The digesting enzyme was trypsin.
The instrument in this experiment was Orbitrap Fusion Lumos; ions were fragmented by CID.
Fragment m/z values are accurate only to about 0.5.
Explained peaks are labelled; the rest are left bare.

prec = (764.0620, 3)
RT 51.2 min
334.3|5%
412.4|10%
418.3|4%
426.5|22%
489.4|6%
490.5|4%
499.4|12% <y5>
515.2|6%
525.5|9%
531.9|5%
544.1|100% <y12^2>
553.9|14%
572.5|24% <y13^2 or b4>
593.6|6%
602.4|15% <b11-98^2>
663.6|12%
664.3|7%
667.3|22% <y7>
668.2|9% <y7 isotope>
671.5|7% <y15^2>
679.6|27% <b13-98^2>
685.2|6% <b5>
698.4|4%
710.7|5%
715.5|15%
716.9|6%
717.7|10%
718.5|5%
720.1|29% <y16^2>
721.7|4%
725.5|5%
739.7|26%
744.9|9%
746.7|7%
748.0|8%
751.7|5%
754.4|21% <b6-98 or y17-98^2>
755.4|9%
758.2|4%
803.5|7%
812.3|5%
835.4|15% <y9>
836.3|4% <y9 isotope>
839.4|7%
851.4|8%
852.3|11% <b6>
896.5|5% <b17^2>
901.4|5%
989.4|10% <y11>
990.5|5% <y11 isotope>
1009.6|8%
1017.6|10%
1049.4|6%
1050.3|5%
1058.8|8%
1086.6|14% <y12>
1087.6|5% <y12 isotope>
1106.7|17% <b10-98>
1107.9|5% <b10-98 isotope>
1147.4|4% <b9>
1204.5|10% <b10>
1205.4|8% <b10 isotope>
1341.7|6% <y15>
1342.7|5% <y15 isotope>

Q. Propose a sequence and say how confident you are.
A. (tmt)-TSGPLS(ph)PPTGPPGPAPAGPAVR (confidence 98%)

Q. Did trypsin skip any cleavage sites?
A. Count: 0.

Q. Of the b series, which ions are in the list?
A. b5, b6, b9, b10 and b17.